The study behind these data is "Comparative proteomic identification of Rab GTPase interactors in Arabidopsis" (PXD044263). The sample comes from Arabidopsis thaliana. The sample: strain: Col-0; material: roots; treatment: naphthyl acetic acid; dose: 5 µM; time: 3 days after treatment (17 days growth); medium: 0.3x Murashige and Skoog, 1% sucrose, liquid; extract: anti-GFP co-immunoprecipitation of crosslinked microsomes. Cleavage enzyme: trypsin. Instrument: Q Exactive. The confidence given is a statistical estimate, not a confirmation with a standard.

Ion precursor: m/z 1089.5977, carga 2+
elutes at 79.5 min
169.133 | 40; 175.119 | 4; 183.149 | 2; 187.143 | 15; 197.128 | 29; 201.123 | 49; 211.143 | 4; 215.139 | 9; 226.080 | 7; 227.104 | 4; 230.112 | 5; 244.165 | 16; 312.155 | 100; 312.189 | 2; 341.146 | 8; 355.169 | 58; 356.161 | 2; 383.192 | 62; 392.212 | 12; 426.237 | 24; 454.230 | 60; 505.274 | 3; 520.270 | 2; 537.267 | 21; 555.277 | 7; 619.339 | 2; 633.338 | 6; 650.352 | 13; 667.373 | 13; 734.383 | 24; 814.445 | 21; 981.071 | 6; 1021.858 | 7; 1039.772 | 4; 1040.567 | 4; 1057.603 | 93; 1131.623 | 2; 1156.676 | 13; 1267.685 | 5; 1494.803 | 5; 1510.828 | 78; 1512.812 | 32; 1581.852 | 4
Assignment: TLPVDAAPEQVPLLTQNFPK - 0.99
Mods: none; Chemical formula: C100H160N24O30; Theoretical neutral mass: 2177.1732 Da; Explained intensity: 63%; Backbone bonds with an ion: 10 of 19; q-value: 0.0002; Observed mass: 2177.181 Da
Annotated peaks:
internal PVD: 312.155
y9: 1057.603
y13: 1510.828
internal PVDA: 383.192
internal PEQV: 454.230
b2-H2O: 197.128
y6: 734.383
y2: 244.165
a2: 187.143
internal PLLTQN: 667.373
y10: 1156.676
b7-H2O: 650.352
b2: 215.139
y5: 633.338
y11-NH3: 1267.685
y14: 1581.852
y9-NH3: 1040.567
y4: 505.274
b3: 312.189